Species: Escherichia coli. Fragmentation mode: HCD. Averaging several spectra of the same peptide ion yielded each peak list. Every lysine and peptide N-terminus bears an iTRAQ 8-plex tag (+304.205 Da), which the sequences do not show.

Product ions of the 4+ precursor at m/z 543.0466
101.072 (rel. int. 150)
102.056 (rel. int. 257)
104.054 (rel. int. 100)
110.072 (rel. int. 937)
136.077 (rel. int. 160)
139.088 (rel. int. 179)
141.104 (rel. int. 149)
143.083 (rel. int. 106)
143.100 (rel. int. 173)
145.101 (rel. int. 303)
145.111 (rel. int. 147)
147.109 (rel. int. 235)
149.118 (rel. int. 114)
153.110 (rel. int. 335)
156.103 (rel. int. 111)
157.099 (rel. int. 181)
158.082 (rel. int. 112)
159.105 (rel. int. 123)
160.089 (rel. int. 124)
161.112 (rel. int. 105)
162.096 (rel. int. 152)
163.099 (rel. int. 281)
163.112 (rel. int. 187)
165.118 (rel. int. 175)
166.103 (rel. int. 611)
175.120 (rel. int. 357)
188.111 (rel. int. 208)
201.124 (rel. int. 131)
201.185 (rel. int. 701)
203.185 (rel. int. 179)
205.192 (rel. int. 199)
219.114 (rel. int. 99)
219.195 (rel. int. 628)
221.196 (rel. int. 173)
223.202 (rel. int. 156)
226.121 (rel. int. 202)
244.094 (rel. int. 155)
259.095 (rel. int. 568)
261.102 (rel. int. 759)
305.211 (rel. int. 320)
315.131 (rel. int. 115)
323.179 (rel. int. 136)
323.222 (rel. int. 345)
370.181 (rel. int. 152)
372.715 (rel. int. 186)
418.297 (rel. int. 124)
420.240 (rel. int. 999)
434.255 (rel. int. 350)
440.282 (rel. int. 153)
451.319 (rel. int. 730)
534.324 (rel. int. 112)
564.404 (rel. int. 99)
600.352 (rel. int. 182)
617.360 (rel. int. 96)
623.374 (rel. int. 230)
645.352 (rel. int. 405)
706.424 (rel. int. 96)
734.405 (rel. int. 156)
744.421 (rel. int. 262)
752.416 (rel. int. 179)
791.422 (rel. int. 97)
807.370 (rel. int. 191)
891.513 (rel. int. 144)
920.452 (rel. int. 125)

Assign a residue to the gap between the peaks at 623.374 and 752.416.
Observed 129.042, residue mass 129.043, matched to glutamate (E).

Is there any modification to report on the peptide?
Modifications to report: none.

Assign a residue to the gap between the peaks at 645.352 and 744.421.
The observed gap, 99.069, agrees with the residue mass of valine (V), 99.068.

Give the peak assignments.
101.07 (immonium Q), 102.06 (immonium E), 305.21 (cleaved tag), 420.24 (b1), 451.32 (y1), 617.36 (a3), 623.37 (y3), 645.35 (b3), 734.41 (y4-H2O), 744.42 (b4), 752.42 (y4)

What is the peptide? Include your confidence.
DPQVFAAGDIVEGDK 99%

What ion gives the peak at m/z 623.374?
That peak, m/z 623.374, is y3: the last 3 residues (GDK), charge 1+.

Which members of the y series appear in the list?
y1, y3 and y4.

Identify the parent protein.
NAD-dependent dihydropyrimidine dehydrogenase subunit PreT (preT, P76440), residues 372 to 386.

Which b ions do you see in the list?
b1, b3 and b4.